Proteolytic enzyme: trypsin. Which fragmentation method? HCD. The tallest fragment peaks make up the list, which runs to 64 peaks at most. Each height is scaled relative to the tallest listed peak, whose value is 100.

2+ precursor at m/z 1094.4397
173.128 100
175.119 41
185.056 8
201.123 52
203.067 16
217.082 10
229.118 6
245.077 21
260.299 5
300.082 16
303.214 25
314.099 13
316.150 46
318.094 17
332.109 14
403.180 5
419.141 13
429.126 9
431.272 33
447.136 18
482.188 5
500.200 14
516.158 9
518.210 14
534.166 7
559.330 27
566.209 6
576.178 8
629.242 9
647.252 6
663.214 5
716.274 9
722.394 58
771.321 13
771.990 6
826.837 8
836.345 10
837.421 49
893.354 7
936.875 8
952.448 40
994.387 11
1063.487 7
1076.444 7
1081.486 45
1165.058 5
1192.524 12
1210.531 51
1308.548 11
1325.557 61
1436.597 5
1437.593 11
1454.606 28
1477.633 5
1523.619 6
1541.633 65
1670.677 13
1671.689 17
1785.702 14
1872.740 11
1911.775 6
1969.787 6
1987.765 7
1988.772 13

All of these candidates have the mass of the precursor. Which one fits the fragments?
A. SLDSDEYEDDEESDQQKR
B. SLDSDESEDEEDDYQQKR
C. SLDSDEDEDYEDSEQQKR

B = SLDSDESEDEEDDYQQKR. Matched b and y ions stand at 18 for A, 25 for B and 18 for C.

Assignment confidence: 0.99
Explained peaks: 173.128 (a2+); 1541.633 (y12+); 1325.557 (y10+); 722.394 (y5+); 201.123 (b2+); 1210.531 (y9+); 837.421 (y6+); 316.150 (b3+); 1081.486 (y8+); 175.119 (y1+); 952.448 (y7+); 431.272 (y3+); 1454.606 (y11+); 559.330 (y4+); 303.214 (y2+); 245.077 (int. DE); 447.136 (int. DSDE); 318.094 (int. DSD); 1671.689 (y13+ M+1); 300.082 (int. DSD-H2O); 203.067 (int. DS); 332.109 (int. SDE); 518.210 (b5+); 500.200 (b5-H2O+); 1785.702 (y14+); 1670.677 (y13+); 419.141 (int. SDES); 771.321 (y12++); 1988.772 (y16+ M+1); 314.099 (int. SDE-H2O); 1192.524 (y9-H2O+); 1872.740 (y15+); 994.387 (y16++); 217.082 (int. ES); 629.242 (b6-H2O+); 716.274 (b7-H2O+); 936.875 (y15++); 185.056 (int. DS-H2O); 826.837 (y13-H2O++); 1987.765 (y16+); 1063.487 (y8-H2O+); 893.354 (y14++); 1523.619 (y12-H2O+); 647.252 (b6+); 229.118 (int. LD); 403.180 (b4+); 1436.597 (y11-H2O+)